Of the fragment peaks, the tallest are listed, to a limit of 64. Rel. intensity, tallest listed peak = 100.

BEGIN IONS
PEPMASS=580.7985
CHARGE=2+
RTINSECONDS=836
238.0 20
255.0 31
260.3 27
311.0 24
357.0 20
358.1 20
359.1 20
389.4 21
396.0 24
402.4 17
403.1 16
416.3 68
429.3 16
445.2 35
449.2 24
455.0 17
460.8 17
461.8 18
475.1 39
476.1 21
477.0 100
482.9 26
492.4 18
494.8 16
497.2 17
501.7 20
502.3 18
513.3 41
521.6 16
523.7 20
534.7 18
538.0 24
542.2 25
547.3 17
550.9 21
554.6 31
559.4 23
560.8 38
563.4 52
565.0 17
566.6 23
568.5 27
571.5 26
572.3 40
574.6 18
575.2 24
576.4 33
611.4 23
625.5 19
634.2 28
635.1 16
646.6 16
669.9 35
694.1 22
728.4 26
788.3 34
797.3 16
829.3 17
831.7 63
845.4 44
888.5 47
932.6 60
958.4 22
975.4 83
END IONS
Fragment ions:
260.3 → y2 +LK
389.4 → y3 +E
831.7 → y7
416.3 → y7²⁺
888.5 → y8 +G
445.2 → y8²⁺
975.4 → y9 +S
497.2 → b6-NH3
Best hit: GQSGPSSK[Carbamyl]ELK [moderate]; GQSGPSSKELK[Carbamyl] [very low]
The doubt is over which residue is modified.
Organism: Caenorhabditis elegans
Measured neutral mass: 1159.582 Da

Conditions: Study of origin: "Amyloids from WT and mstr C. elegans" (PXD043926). Species sampled: Caenorhabditis elegans. Young adult worms homogenized in NP-40 lysis buffer, Benzonase-treated; insoluble pellet washed, amyloids recovered in water washes and salted out with 200 mM NaCl; trypsin and chymotrypsin digestion; Orbitrap Fusion Lumos LC-MS/MS. Sample details: strain: N2; genotype: wild type; material: whole worms; time: young adult; extract: amyloid enrichment (water-recovered, NaCl-precipitated insoluble fraction). Proteolysis: trypsin. The instrument in this experiment was Orbitrap Fusion Lumos; ions were fragmented by HCD. Fragment masses are of low resolution, good to about 0.5 m/z.